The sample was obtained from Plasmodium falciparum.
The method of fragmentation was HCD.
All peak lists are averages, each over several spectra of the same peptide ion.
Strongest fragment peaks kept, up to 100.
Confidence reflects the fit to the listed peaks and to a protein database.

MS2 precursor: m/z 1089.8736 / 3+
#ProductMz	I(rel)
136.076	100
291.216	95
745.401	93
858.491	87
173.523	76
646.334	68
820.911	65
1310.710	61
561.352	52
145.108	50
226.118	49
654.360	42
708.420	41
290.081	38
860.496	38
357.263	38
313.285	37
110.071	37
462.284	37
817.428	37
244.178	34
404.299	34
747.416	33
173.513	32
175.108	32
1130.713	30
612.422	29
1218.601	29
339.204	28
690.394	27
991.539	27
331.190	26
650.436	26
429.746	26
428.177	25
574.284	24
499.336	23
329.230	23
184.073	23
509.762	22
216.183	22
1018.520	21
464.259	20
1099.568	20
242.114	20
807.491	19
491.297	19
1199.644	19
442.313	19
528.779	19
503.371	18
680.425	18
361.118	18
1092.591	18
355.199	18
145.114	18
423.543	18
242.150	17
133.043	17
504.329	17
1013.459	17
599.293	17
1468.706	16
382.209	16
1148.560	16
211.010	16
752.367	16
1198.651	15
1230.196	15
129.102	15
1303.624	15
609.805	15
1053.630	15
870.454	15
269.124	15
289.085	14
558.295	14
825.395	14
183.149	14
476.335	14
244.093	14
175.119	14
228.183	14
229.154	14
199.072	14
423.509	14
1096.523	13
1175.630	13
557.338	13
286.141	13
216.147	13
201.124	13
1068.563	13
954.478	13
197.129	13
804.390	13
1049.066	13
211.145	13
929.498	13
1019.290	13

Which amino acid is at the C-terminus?
Lysine, symbol K.

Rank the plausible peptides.
[iTRAQ4plex]-WISDVLC[Carbamidomethyl]EAYFVPQLAYNHYYAEK[iTRAQ4plex] (prob. 99%)

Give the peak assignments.
291.216 y1, 491.297 y3, 654.360 y4, 817.428 y5, 954.478 y6, 820.911 y12 2+, 870.454 y13 2+, 331.190 b1, 646.334 b4, 745.401 b5, 858.491 b6, 1018.520 b7, 1218.601 b9, 339.204 internal PQL, 361.118 internal C[Carbamidomethyl]EA, 110.071 H immonium, 133.043 C(cam) immonium, 136.076 Y immonium, 145.108 tag ion

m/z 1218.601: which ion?
m/z 1218.601 is identified as b9, representing the first 9 residues (WISDVLCEA), charge 1+.

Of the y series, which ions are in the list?
y1, y3, y4, y5, y6, y12 and y13.

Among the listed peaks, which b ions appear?
b1, b4, b5, b6, b7 and b9.